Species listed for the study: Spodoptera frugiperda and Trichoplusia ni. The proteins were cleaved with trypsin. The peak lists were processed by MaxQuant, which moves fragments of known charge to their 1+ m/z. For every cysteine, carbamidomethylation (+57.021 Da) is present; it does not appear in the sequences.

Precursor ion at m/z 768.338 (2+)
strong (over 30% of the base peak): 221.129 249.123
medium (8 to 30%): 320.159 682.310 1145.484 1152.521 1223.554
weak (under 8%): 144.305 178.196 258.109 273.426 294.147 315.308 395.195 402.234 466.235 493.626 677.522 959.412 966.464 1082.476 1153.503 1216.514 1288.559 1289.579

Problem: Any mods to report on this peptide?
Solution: Yes, this peptide has oxidation on M13.

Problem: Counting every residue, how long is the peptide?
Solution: The peptide is 14 residues long.

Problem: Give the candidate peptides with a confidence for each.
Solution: TFAADANYSEATM[Oxidation]K (confidence 99%)

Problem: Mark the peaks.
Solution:
221.129	a(2)
249.123	b(2)
258.109	int. AAD
294.147	y(2)
320.159	b(3)
395.195	y(3)
402.234	y(4)-64
466.235	y(4)
682.310	y(6)
959.412	y(8)
1145.484	y(10)
1152.521	y(11)-64
1216.514	y(11)
1223.554	y(12)-64

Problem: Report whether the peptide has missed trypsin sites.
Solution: No missed sites.

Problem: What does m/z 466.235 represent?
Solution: The signal at m/z 466.235 corresponds to y(4), namely the last 4 residues (ATMK), charge 1+.

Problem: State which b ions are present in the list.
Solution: b2 and b3.